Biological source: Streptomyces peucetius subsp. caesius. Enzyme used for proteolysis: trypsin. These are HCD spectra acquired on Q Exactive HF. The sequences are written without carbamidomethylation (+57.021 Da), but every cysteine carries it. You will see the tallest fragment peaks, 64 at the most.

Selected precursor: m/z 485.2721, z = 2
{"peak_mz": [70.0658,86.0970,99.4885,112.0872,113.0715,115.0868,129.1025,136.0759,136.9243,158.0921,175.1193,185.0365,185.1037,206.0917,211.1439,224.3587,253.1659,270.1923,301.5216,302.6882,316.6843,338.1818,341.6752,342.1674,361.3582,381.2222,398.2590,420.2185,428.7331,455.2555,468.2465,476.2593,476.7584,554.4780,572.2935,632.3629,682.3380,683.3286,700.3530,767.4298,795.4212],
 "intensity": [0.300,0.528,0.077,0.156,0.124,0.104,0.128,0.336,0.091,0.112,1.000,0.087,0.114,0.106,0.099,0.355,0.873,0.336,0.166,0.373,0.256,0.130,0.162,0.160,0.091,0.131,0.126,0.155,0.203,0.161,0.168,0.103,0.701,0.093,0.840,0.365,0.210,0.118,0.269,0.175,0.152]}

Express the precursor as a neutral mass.
968.530 Da; that is (m/z − 1.00728) times 2.

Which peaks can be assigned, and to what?
175.1193: y1
338.1818: y2
572.2935: y4
700.3530: y5
428.7331: y6^2
270.1923: b2
632.3629: b5
316.6843: b5^2
795.4212: b6
158.0921: y1-NH3
683.3286: y5-NH3
342.1674: y5-NH3^2
420.2185: y6-NH3^2
253.1659: b2-NH3
381.2222: b3-NH3
767.4298: a6
476.7584: prec-NH3^2
70.0658: P immonium
86.0970: L/I immonium
112.0872: R-NH3 immonium
136.0759: Y immonium

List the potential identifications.
IRQPHYR (prob. 99%)